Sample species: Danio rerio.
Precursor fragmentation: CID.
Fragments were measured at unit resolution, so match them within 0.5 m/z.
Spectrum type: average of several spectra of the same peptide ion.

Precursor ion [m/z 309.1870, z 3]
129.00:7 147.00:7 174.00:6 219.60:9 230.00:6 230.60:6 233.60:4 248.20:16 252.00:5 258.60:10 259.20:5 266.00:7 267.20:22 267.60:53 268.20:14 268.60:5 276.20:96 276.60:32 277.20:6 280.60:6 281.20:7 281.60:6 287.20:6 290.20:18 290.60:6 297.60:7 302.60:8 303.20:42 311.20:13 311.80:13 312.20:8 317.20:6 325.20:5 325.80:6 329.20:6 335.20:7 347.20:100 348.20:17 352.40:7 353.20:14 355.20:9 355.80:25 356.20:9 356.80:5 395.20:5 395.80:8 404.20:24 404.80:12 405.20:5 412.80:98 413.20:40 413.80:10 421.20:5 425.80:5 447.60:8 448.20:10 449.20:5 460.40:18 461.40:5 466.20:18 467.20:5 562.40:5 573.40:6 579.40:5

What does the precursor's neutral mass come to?
First m/z − 1.00728, then × 3: 924.539 Da.

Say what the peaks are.
248.20: y2, 290.20: b5(2+), 303.20: p-H2O(3+), 325.20: a3, 347.20: y3, 353.20: b3, 355.80: y6(2+), 412.80: y7(2+), 460.40: y4, 461.40: y4 isotope, 466.20: b4, 467.20: b4 isotope, 573.40: y5, 579.40: b5

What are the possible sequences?
TNHIIVTK (99%)

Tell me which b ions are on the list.
b3, b4 and b5.

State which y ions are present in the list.
y2, y3, y4, y5, y6 and y7.